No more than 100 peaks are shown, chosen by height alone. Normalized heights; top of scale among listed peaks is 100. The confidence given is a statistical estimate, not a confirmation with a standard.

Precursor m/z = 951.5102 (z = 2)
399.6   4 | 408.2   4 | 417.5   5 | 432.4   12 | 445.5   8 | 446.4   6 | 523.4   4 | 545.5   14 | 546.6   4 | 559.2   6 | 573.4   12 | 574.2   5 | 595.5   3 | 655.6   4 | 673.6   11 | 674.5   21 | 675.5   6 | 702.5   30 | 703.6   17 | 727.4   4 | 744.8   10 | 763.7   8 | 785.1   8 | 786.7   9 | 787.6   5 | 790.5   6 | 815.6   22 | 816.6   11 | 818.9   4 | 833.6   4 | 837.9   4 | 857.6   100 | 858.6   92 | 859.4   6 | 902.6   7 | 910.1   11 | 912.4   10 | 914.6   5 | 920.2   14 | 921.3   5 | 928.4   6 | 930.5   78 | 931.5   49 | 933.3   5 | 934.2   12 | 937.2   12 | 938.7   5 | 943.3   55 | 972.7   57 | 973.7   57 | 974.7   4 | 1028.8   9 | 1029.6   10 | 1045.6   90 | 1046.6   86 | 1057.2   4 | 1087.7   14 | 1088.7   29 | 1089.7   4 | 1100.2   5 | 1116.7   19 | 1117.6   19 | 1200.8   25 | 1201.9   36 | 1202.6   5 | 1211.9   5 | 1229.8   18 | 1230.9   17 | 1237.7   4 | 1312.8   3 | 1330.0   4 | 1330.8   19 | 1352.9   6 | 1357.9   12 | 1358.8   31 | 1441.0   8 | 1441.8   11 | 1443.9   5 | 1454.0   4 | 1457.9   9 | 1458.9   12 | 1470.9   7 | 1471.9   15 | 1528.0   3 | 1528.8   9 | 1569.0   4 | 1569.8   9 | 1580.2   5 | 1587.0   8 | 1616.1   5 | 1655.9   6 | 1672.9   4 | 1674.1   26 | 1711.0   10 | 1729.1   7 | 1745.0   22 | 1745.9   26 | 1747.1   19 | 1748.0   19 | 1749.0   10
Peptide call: [TMT6plex]-SQQELDDALQIGSLR
Reliability: secure, 99%
Other possibilities: none found
Modifications: a TMT 6/10/11-plex tag on the N-terminus
Chemical formula: C77[13C]4H137N22[15N]O29
Calculated monoisotopic mass: 1901.0057 Da
Precursor error: +0.1 ppm
Backbone bonds with an ion: 11 of 14
Taxon: Mus musculus
Ion assignments: 432.4 [y(4)]; 545.5 [y(5)]; 673.6 [y(6)]; 786.7 [y(7)]; 857.6 [y(8)]; 972.7 [y(9)]; 1087.7 [y(10)]; 1200.8 [y(11)]; 1330.0 [y(12)]; 1457.9 [y(13)]; 445.5 [b(2)]; 573.4 [b(3)]; 702.5 [b(4)]; 815.6 [b(5)]; 930.5 [b(6)]; 1045.6 [b(7)]; 1116.7 [b(8)]; 1229.8 [b(9)]; 1357.9 [b(10)]; 1470.9 [b(11)]; 1528.0 [b(12)]; 1312.8 [y(12)-NH3]; 1569.0 [y(14)-NH3]; 1211.9 [b(9)-H2O]; 1711.0 [b(14)-NH3]; 417.5 [a(2)]; 674.5 [a(4)]; 902.6 [a(6)]; 546.6 [y(5) 13C]; 574.2 [b(3) 13C]; 703.6 [b(4) 13C]; 816.6 [b(5) 13C]; 931.5 [b(6) 13C]; 1230.9 [b(9) 13C]

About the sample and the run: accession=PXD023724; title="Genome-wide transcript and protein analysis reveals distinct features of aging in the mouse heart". organism=Mus musculus. Recorded for this sample: strain: Diversity Outbred; material: heart; mixed in run: 10 mice of ages 6, 12 and 18 months, both sexes. Digest: trypsin. Instrument = Orbitrap Fusion; fragmentation = CID. The fragment scans are low resolution (about ±0.5 m/z).